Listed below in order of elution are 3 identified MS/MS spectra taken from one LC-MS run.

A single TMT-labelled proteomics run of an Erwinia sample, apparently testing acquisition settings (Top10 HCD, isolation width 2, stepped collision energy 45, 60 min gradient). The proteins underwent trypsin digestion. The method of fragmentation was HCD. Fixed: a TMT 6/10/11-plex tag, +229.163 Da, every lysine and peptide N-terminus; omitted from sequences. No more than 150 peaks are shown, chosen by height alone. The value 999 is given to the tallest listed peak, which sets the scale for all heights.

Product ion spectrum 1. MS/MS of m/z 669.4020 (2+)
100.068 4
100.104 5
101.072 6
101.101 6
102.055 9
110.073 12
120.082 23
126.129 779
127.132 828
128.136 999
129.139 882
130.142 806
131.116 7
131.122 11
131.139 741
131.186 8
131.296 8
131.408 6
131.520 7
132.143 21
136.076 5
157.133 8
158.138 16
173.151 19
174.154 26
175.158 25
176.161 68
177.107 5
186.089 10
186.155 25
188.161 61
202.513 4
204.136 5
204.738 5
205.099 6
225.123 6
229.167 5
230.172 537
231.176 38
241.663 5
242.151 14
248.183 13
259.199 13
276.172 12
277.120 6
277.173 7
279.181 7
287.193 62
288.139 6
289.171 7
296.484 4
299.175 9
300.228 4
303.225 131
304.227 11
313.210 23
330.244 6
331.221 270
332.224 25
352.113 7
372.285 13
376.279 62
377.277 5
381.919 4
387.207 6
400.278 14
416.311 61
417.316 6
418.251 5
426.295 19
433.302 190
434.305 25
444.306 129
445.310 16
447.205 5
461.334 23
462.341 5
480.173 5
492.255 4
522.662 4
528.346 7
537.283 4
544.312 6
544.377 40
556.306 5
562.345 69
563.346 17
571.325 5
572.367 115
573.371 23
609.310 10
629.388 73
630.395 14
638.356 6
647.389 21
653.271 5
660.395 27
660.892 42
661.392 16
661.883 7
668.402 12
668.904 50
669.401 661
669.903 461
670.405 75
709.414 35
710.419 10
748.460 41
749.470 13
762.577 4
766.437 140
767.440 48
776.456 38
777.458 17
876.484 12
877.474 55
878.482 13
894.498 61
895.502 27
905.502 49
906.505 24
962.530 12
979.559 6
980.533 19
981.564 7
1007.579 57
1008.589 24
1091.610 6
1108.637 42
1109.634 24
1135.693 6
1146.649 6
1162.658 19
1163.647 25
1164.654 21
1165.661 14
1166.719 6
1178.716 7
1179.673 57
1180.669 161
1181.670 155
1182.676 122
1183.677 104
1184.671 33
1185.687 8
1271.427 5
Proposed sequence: TLQGFEGK (very high, 99%)
Calculated monoisotopic mass: 1336.7756 Da
Intensity explained: 84%
Cleavages seen: 7 of 7
Stretches of unproven order: none
Labelled peaks: 376.279 = y1, 433.302 = y2, 562.345 = y3, 709.414 = y4, 766.437 = y5, 894.498 = y6, 1007.579 = y7, 331.221 = b1, 444.306 = b2, 572.367 = b3, 629.388 = b4, 776.456 = b5, 905.502 = b6, 962.530 = b7, 876.484 = y6-18, 877.474 = y6-17, 426.295 = b2-18, 303.225 = a1, 416.311 = a2, 544.377 = a3, 748.460 = a5, 660.395 = precursor-18(2+), 660.892 = precursor-17(2+), 669.401 = precursor(2+), 186.089 = internal QG, 205.099 = internal GF, 242.151 = internal LQ, 277.120 = internal FE, 299.175 = internal LQG, 101.072 = immonium Q, 102.055 = immonium E, 120.082 = immonium F, 230.172 = whole tag, 126.129 = reporter ion, 127.132 = reporter ion, 128.136 = reporter ion, 129.139 = reporter ion, 130.142 = reporter ion, 131.139 = reporter ion, 231.176 = whole tag M+1, 304.227 = a1 M+1, 332.224 = b1 M+1, 417.316 = a2 M+1, 434.305 = y2 M+1, 445.310 = b2 M+1, 563.346 = y3 M+1, 573.371 = b3 M+1, 630.395 = b4 M+1, 661.392 = precursor-17(2+) M+1, 669.903 = precursor(2+) M+1, 670.405 = precursor(2+) M+2, 710.419 = y4 M+1, 767.440 = y5 M+1, 777.458 = b5 M+1, 878.482 = y6-17 M+1, 895.502 = y6 M+1, 906.505 = b6 M+1, 1008.589 = y7 M+1

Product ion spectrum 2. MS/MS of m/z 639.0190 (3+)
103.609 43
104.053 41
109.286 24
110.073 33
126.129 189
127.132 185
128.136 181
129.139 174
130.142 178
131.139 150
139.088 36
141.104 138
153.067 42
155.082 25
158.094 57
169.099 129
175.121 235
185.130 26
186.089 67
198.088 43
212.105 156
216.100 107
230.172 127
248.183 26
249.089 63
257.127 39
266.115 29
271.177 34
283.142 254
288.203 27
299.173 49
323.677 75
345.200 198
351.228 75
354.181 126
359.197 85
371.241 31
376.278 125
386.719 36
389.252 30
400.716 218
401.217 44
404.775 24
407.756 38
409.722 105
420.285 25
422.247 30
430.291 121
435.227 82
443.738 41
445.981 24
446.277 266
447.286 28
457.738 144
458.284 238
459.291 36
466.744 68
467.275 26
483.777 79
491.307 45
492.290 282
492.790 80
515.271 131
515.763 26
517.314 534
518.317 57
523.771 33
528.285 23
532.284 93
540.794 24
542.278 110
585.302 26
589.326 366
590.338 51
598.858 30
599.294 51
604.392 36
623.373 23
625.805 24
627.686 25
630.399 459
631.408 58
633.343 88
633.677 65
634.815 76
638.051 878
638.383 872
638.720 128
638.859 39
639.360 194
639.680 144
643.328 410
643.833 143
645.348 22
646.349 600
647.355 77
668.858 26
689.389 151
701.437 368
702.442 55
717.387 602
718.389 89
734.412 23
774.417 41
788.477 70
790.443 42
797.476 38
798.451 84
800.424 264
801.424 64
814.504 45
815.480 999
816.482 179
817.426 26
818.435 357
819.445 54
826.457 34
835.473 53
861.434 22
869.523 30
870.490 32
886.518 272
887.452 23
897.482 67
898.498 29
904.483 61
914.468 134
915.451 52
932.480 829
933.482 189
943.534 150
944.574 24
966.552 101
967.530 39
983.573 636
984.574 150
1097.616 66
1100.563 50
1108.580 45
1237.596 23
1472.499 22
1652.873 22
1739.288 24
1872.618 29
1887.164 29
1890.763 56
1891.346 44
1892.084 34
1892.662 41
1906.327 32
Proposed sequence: DIMGATNPANALAGTLR (very high, 99%)
Calculated monoisotopic mass: 1914.0196 Da
Intensity explained: 66%
Cleavages seen: 16 of 16
Stretches of unproven order: none
Labelled peaks: 175.121 = y1, 288.203 = y2, 389.252 = y3, 446.277 = y4, 517.314 = y5, 630.399 = y6, 701.437 = y7, 815.480 = y8, 886.518 = y9, 983.573 = y10, 492.290 = y10(2+), 1097.616 = y11, 345.200 = b1, 458.284 = b2, 589.326 = b3, 646.349 = b4, 717.387 = b5, 818.435 = b6, 932.480 = b7, 1100.563 = b9, 158.094 = y1-17, 271.177 = y2-17, 371.241 = y3-18, 797.476 = y8-18, 798.451 = y8-17, 966.552 = y10-17, 483.777 = y10-17(2+), 540.794 = y11-17(2+), 800.424 = b6-18, 914.468 = b7-18, 915.451 = b7-17, 430.291 = a2, 689.389 = a5, 790.443 = a6, 904.483 = a7, 633.343 = precursor-17(3+), 141.104 = internal PA-28, 169.099 = internal PA, 185.130 = internal AL, 186.089 = internal AN, 198.088 = internal TN-18, 212.105 = internal NP, 216.100 = internal TN, 257.127 = internal ANA, 283.142 = internal NPA, 299.173 = internal NAL, 354.181 = internal PANA, 104.053 = immonium M, 230.172 = whole tag, 126.129 = reporter ion, 127.132 = reporter ion, 128.136 = reporter ion, 129.139 = reporter ion, 130.142 = reporter ion, 131.139 = reporter ion, 459.291 = b2 M+1, 492.790 = y10(2+) M+1, 518.317 = y5 M+1, 631.408 = y6 M+1, 633.677 = precursor-17(3+) M+1, 647.355 = b4 M+1, 702.442 = y7 M+1, 718.389 = b5 M+1, 801.424 = b6-18 M+1, 816.482 = y8 M+1, 819.445 = b6 M+1, 933.482 = b7 M+1, 984.574 = y10 M+1

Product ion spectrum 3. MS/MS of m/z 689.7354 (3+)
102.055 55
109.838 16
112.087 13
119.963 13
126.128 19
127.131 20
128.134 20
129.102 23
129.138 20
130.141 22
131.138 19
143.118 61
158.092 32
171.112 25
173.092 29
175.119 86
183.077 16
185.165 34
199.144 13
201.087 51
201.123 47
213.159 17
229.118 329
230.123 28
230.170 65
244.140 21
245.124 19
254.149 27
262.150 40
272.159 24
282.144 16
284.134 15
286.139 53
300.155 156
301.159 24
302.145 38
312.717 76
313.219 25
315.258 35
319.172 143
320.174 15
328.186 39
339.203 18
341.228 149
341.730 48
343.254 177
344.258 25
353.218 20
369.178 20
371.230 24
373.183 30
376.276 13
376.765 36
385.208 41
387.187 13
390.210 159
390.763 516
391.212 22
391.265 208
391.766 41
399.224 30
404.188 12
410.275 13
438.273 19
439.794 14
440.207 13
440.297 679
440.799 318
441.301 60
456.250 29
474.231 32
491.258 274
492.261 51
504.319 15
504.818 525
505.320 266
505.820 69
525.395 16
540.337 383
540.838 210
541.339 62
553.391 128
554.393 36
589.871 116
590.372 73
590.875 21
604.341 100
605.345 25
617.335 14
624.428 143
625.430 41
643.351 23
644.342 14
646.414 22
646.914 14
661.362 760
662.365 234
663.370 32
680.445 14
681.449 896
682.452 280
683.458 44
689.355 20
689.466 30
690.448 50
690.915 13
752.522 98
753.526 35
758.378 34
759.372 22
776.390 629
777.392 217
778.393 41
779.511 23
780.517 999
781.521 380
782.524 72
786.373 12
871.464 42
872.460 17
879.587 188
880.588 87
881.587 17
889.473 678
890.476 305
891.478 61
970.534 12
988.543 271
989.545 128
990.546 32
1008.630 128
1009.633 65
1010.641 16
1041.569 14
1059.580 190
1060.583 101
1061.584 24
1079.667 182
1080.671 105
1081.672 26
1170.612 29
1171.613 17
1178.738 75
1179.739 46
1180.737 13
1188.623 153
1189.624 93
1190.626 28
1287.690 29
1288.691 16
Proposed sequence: LPIAGVVEAVIDGITAGSR (high, 90%)
Calculated monoisotopic mass: 2066.1938 Da
Intensity explained: 72%
Cleavages seen: 17 of 18
Stretches of unproven order: P2-I3
Labelled peaks: 175.119 = y1, 262.150 = y2, 319.172 = y3, 390.210 = y4, 491.258 = y5, 604.341 = y6, 661.362 = y7, 776.390 = y8, 889.473 = y9, 988.543 = y10, 1059.580 = y11, 1188.623 = y12, 1287.690 = y13, 644.342 = y13(2+), 343.254 = b1, 553.391 = b3, 624.428 = b4, 681.449 = b5, 780.517 = b6, 879.587 = b7, 1008.630 = b8, 1079.667 = b9, 1178.738 = b10, 158.092 = y1-17, 244.140 = y2-18, 245.124 = y2-17, 302.145 = y3-17, 373.183 = y4-17, 474.231 = y5-17, 643.351 = y7-18, 758.378 = y8-18, 871.464 = y9-18, 970.534 = y10-18, 1041.569 = y11-18, 1170.612 = y12-18, 315.258 = a1, 525.395 = a3, 752.522 = a6, 143.118 = internal AV-28, 171.112 = internal AV, 173.092 = internal TA, 183.077 = internal EA-18, 185.165 = internal VI-28, 199.144 = internal VV, 201.087 = internal EA, 201.123 = internal VE-28, 213.159 = internal VI, 229.118 = internal VE, 254.149 = internal GIT-18, 272.159 = internal GIT, 282.144 = internal VEA-18, 286.139 = internal IDG, 300.155 = internal VEA, 328.186 = internal VVE, 339.203 = internal PIAG, 385.208 = internal GVVE, 387.187 = internal DGIT, 399.224 = internal VVEA, 438.273 = internal PIAGV, 102.055 = immonium E, 112.087 = immonium R-17, 230.170 = whole tag, 126.128 = reporter ion, 127.131 = reporter ion, 128.134 = reporter ion, 129.138 = reporter ion, 130.141 = reporter ion, 131.138 = reporter ion, 230.123 = internal VE M+1, 301.159 = internal VEA M+1, 320.174 = y3 M+1, 344.258 = b1 M+1, 391.212 = y4 M+1, 492.261 = y5 M+1, 554.393 = b3 M+1, 605.345 = y6 M+1, 625.430 = b4 M+1, 662.365 = y7 M+1, 663.370 = y7 M+2, 682.452 = b5 M+1, 683.458 = b5 M+2, 753.526 = a6 M+1, 777.392 = y8 M+1, 778.393 = y8 M+2, 781.521 = b6 M+1, 782.524 = b6 M+2, 872.460 = y9-18 M+1, 880.588 = b7 M+1, 881.587 = b7 M+2, 890.476 = y9 M+1, 891.478 = y9 M+2, 989.545 = y10 M+1, 990.546 = y10 M+2, 1009.633 = b8 M+1, 1010.641 = b8 M+2, 1060.583 = y11 M+1, 1061.584 = y11 M+2, 1080.671 = b9 M+1, 1081.672 = b9 M+2, 1171.613 = y12-18 M+1, 1179.739 = b10 M+1, 1180.737 = b10 M+2, 1189.624 = y12 M+1, 1190.626 = y12 M+2, 1288.691 = y13 M+1